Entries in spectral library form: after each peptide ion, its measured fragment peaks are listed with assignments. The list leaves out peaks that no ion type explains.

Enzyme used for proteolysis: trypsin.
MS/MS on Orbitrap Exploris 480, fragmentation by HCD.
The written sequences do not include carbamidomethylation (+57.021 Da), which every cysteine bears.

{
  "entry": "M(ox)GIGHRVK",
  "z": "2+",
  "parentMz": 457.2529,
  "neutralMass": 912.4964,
  "peaks": [[110.071, 27, "H immonium"], [129.102, 45, "y1-H2O"], [130.086, 30, "y1-NH3"], [141.066, 9, "b2-CH4SO"], [147.113, 51, "y1"], [177.069, 14, "a2"], [195.088, 7, "internal-GH"], [205.064, 27, "b2"], [254.150, 12, "b3-CH4SO"], [270.175, 4, "y4 2+"], [290.153, 6, "a3"], [298.685, 11, "y5 2+"], [318.148, 17, "b3"], [334.668, 4, "b6 2+"], [351.189, 7, "internal-GHR"], [355.228, 8, "y6 2+"], [383.739, 11, "y7 2+"], [402.283, 11, "y3"], [425.257, 44, "precursor-CH4SO 2+"], [539.341, 16, "y4"], [579.337, 10, "y5-NH3"], [596.363, 100, "y5"], [709.448, 17, "y6"], [766.469, 22, "y7"]]
}
Confidence: 90%

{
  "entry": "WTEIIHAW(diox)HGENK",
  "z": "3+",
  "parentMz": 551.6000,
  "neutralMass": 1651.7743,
  "peaks": [[159.092, 100, "W immonium"], [187.087, 3, "y3-NH3 2+"], [203.103, 7, "internal-TE-CO"], [209.104, 3, "internal-HA"], [215.139, 10, "internal-EI-CO"], [231.098, 25, "internal-TE"], [243.132, 6, "internal-EI"], [244.129, 6, "y2-NH3"], [251.150, 5, "internal-IH"], [260.139, 4, "a2"], [261.156, 15, "y2"], [344.181, 12, "internal-TEI"], [364.236, 3, "internal-IIH"], [427.172, 5, "internal-HAW(diox)"], [447.220, 12, "y4"], [497.212, 6, "y8-NH3 2+"], [505.726, 24, "y8 2+"], [540.254, 3, "internal-IHAW(diox)"], [562.267, 7, "y9 2+"], [564.231, 4, "internal-HAW(diox)H"], [567.255, 3, "y5-NH3"], [584.279, 9, "y5"], [618.814, 4, "y10 2+"], [674.324, 5, "y11-H2O 2+"], [674.822, 5, "y11-NH3 2+"], [683.329, 5, "y11 2+"], [733.856, 7, "y12 2+"], [785.320, 9, "y6-NH3"], [802.349, 6, "y6"], [855.377, 3, "y7-H2O"], [856.358, 4, "y7-NH3"], [873.384, 20, "y7"], [993.416, 5, "y8-NH3"], [1010.443, 24, "y8"], [1123.527, 8, "y9"]]
}
Confidence: 90%